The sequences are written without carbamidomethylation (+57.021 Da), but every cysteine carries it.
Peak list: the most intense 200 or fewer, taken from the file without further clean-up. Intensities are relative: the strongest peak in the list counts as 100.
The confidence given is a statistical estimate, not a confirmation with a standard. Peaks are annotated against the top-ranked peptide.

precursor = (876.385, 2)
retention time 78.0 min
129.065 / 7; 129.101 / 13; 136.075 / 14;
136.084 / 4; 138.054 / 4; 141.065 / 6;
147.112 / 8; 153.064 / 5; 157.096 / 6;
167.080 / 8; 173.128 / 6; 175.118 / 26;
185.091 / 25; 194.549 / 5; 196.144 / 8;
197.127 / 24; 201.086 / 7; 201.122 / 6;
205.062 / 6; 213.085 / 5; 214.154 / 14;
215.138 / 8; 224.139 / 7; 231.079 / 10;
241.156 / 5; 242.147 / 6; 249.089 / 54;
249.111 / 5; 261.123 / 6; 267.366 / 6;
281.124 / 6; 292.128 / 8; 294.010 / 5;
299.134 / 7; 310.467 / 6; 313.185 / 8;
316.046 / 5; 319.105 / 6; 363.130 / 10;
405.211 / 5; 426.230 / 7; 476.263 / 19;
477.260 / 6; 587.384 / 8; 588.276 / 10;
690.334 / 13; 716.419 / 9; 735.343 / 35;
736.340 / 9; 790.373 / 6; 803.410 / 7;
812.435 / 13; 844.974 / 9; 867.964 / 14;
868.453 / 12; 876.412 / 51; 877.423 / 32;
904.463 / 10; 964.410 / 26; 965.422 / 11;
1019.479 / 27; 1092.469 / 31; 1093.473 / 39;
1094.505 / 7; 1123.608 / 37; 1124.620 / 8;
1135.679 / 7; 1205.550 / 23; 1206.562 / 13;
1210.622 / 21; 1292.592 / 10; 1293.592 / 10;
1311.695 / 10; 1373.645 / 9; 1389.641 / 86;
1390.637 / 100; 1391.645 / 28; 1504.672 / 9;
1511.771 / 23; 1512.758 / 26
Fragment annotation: 175.118 [y1 +R] | 588.276 [y4 +SYY] | 735.343 [y5 +F] | 964.410 [y7 +ND] | 1092.469 [y8 +Q] | 1205.550 [y9 +I] | 1292.592 [y10 +S] | 1389.641 [y11 +P] | 249.089 [b2 +M[Oxidation]T] | 363.130 [b3 +N] | 185.091 [b2-CH4SO] | 231.079 [b2-H2O] | 299.134 [b3-CH4SO] | 426.230 [PSIQ internal] | 136.075 [Y immonium] | 736.340 [y5 13C] | 965.422 [y7 13C] | 1093.473 [y8 13C] | 1206.562 [y9 13C] | 1293.592 [y10 13C] | 1390.637 [y11 13C] | 1391.645 [y11 13C2]
Match: M[Oxidation]TNPSIQNDFSYYR (secure)
Modified residues: oxidation on M1
Calculated mass: 1750.7621 Da
Matched intensity: 48%
Backbone bonds with an ion: 9 of 13
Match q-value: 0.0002
From protein: Protein FAM49 homolog,Protein FAM49A,Protein FAM49B (MEDL_47379, A0A8S3U1B7)
Position in protein: 138-151
Residues whose order the peaks leave open: M1-T2, N8-D9, S11-Y13

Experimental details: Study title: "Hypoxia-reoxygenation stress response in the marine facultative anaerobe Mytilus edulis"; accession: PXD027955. Biological source: Mytilus edulis. Conditions of this sample: material: digestive gland mitochondria; extract: phosphoprotein enrichment; treatment: normoxic control. Peptides were produced with trypsin as the protease. The experiment used Q Exactive as its mass spectrometer.